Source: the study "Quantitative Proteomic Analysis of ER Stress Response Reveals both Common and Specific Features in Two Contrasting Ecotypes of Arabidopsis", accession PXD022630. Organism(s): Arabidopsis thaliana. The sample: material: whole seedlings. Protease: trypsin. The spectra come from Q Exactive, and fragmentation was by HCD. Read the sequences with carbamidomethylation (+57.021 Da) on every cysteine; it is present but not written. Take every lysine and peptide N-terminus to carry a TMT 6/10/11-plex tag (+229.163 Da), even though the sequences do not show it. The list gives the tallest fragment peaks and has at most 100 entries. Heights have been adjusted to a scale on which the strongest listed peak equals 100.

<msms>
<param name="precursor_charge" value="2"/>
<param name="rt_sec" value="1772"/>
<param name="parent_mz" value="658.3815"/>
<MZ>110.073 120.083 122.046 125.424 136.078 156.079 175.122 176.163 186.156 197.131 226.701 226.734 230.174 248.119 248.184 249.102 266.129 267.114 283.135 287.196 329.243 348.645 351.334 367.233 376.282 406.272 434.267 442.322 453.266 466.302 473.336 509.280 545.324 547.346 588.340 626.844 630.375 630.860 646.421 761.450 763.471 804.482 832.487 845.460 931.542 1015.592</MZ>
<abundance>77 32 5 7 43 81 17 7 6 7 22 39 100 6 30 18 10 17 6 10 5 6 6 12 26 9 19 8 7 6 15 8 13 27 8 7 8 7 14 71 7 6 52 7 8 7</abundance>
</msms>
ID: GFLVDAVTQH
Assignment confidence: good
Modified residues: only the fixed ones | Elemental formula: C57[13C]4H95N14[15N]O17 | Calculated mass: 1314.7135 Da | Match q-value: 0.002 | Termini: one end was not made by the enzyme | Order not shown by the fragments: V7-Q9
Labelled peaks: {"110.07": "Imm-H", "120.08": "Imm-F", "156.08": "y1", "230.17": "tag ion", "266.13": "y2-H2O", "267.11": "y2-NH3", "287.20": "b1", "406.27": "a2", "434.27": "b2", "547.35": "b3", "646.42": "b4", "761.45": "b5", "804.48": "a6", "832.49": "b6"}